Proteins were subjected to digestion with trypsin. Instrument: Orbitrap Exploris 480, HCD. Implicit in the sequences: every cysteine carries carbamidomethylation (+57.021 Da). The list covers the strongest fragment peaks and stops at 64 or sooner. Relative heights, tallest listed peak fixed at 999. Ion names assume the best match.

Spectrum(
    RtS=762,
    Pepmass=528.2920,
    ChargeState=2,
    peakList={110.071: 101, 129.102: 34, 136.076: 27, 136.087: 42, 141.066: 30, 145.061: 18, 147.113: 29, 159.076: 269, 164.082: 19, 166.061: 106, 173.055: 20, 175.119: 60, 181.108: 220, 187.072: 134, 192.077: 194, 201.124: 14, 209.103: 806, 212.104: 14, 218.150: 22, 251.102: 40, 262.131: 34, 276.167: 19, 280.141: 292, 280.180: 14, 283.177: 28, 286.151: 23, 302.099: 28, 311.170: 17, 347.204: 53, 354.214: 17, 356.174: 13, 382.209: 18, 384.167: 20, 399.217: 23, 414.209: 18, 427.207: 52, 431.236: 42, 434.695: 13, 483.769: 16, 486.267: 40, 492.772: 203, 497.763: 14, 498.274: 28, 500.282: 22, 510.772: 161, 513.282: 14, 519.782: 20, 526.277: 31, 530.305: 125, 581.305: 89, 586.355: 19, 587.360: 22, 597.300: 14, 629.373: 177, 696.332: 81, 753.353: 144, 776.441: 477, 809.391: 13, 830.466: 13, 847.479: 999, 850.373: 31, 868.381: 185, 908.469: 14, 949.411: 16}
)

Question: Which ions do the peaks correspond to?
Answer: {"110.071": "immonium H", "175.119": "y1", "181.108": "a2", "209.103": "b2", "262.131": "b3-H2O", "280.141": "b3", "286.151": "y2-NH3", "356.174": "int(HAF)", "399.217": "a4", "414.209": "y3-NH3", "427.207": "b4", "431.236": "y3", "492.772": "y8++", "513.282": "y4-NH3", "519.782": "p-NH3++", "526.277": "b5", "530.305": "y4", "629.373": "y5", "776.441": "y6", "847.479": "y7"}

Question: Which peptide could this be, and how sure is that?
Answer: {"AHAFVVQQR": "99%"}

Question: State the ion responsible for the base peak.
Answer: The peak at m/z 847.479 is assigned to y7, which represents the last 7 residues (AFVVQQR), charge 1+.

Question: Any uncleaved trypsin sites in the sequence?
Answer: No missed cleavages.